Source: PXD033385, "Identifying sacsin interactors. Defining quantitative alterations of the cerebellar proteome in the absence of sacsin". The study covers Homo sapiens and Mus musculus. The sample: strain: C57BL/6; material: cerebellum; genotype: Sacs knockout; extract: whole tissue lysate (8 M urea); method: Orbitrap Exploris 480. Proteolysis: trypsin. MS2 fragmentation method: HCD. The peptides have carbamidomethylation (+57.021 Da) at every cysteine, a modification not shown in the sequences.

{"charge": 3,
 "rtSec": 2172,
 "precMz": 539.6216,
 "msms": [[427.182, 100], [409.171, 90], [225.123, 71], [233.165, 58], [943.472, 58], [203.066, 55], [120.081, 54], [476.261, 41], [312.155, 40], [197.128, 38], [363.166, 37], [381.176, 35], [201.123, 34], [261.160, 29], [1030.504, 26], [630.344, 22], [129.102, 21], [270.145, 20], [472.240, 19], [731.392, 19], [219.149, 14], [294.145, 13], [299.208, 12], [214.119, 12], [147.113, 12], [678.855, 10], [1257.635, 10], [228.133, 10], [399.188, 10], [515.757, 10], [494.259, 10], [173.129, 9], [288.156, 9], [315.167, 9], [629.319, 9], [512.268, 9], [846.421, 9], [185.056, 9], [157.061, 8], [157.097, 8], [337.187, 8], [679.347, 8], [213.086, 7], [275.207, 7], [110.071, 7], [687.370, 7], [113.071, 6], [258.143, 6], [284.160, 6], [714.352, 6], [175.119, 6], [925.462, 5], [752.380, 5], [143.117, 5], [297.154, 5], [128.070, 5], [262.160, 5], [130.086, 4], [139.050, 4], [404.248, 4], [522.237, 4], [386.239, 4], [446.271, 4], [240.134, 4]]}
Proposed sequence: unknown
Precursor neutral mass: 1615.843 Da